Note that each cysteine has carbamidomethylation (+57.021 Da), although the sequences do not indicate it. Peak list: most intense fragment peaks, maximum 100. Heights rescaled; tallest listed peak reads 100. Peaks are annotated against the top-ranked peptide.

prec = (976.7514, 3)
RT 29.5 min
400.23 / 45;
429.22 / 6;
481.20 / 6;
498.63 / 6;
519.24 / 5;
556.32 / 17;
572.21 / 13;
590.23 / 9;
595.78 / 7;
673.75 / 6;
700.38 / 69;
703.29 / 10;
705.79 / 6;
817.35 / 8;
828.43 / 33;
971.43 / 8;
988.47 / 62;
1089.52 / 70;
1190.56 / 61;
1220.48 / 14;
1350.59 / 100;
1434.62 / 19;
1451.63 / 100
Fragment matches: {"400.23": "y3 +QPR", "556.32": "y5 +GV", "700.38": "y7 +GS", "828.43": "y8 +Q", "988.47": "y9 +C", "1089.52": "y10 +T", "1190.56": "y11 +T", "595.78": "y11(2+)", "1350.59": "y12 +C", "1451.63": "y13 +T", "590.23": "b5", "817.35": "b7 +IN", "1220.48": "b11", "971.43": "y9-NH3", "1434.62": "y13-NH3", "572.21": "b5-H2O"}
Hits:
1) EVSNCINCDGAGSLTCTTCQGSGVQPR	probable
Mods: only the fixed ones | Monoisotopic mass: 2927.2266 Da | Error: +2.0 ppm | Explained intensity: 93% | Order not shown by the fragments: E1-C5, I6-N7, C8-A11, G12-L14, G21-S22, G23-V24, Q25-R27

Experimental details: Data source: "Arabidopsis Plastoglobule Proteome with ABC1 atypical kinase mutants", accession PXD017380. Sample from Arabidopsis thaliana. The sample: strain: Col-0; time: 2.5 weeks growth; medium: soil, 16 hour photoperiod. Digestion enzyme: trypsin. Mass spectrometer: Q Exactive.